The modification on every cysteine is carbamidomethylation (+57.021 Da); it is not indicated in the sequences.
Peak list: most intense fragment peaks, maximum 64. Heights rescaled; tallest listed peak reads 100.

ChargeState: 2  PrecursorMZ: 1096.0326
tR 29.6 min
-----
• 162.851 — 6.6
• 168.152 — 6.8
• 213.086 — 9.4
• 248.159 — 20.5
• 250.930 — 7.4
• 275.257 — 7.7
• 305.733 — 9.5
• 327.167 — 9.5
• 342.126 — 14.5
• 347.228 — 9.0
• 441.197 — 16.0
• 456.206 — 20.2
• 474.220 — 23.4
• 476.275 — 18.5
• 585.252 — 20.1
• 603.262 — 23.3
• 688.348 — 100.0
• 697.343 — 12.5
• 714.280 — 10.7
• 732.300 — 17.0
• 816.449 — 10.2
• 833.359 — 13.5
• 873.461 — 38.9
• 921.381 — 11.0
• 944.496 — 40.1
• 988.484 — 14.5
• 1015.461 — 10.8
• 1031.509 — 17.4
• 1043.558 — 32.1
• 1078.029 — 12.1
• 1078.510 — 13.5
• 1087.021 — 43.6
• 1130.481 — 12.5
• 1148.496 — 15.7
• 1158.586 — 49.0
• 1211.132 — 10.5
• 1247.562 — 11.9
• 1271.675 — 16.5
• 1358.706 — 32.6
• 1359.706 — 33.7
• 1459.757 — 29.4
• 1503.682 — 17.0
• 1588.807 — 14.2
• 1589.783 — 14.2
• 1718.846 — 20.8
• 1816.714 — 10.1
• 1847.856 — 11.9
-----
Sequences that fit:
1) ESKEEETSIDVAGKPN(deam)EVTK [near certain]
PTMs: deamidation on N16
Chemical formula: C91H151N23O39
Matched intensity: 79%
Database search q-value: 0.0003
Species: Homo sapiens
Observed mass: 2190.051 Da
Residues whose order the peaks leave open: S2-E4, P15-N16, T19-K20
Fragment ions: 248.16 is y2; 347.23 is y3; 476.28 is y4; 688.35 is y6; 816.45 is y7; 873.46 is y8; 944.50 is y9; 1043.56 is y10; 1158.59 is y11; 1271.68 is y12; 1358.71 is y13; 1459.76 is y14; 1588.81 is y15; 1031.51 is y19²⁺; 474.22 is b4; 603.26 is b5; 732.30 is b6; 833.36 is b7; 1148.50 is b10; 1247.56 is b11; 327.17 is b3-H2O; 456.21 is b4-H2O; 585.25 is b5-H2O; 1015.46 is b9-H2O; 1130.48 is b10-H2O; 1087.02 is parent-H2O²⁺; 213.09 is PN(deam) internal; 342.13 is PN(deam)E internal; 441.20 is PN(deam)EV internal; 1359.71 is y13 isotope

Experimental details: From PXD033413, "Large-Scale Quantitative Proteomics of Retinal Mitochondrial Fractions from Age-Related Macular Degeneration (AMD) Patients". The sample material stems from Homo sapiens. Sample details: material: retinal pigment epithelium, organelle-enriched fraction; clinical group: no AMD (Minnesota Grading System stage 1). Cleavage enzyme: trypsin. MS instrument: Orbitrap Fusion Lumos.